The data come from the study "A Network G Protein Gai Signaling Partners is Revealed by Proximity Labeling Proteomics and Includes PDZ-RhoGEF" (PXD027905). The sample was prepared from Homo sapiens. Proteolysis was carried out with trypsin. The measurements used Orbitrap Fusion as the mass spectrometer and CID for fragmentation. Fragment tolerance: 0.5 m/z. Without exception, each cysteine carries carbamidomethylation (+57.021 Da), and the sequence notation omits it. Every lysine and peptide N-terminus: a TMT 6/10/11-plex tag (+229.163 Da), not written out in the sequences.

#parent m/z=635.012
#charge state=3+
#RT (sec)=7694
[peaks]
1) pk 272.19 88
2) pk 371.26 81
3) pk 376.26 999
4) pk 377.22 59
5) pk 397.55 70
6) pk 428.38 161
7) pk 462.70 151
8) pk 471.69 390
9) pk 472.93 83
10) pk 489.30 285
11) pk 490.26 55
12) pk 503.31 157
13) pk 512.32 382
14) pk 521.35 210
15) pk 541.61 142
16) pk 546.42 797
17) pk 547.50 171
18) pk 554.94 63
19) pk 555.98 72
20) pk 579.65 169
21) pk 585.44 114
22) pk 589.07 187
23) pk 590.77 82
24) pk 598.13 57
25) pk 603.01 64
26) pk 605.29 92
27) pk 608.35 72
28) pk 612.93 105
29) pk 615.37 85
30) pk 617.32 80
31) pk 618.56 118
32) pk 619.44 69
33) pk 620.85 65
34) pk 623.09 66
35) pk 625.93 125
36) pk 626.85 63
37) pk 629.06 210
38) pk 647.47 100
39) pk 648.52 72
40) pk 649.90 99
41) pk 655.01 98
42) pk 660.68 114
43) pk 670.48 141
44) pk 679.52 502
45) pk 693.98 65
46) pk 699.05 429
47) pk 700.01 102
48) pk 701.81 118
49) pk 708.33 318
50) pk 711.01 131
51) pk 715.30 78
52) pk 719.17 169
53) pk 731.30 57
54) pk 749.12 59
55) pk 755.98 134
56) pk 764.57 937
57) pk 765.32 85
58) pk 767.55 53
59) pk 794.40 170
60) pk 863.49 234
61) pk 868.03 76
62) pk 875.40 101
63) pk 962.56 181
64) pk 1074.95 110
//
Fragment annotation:
* 376.26 = y1
* 377.22 = y1 isotope
* 471.69 = y6++
* 489.30 = y2
* 490.26 = y2 isotope
* 503.31 = b3
* 546.42 = y3
* 547.50 = y3 isotope
* 647.47 = y4
* 670.48 = b11-H2O++
* 679.52 = b11++
* 699.05 = b12-H2O++
* 708.33 = b12++
* 764.57 = b13++
* 794.40 = y5 or y13++
* 875.40 = b7
* 962.56 = b8
Best candidate: SDAPTSSSFFTGLK (99%)
PTMs: only the fixed ones
Elemental formula: C80[13C]8H137N17[15N]2O27
Share of listed intensity explained: 53%
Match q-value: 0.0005
From protein: SH3 domain-binding protein 4 (SH3BP4, Q9P0V3)
Position in protein: 257-270
Order taken from the database: S1-A3, P4-S7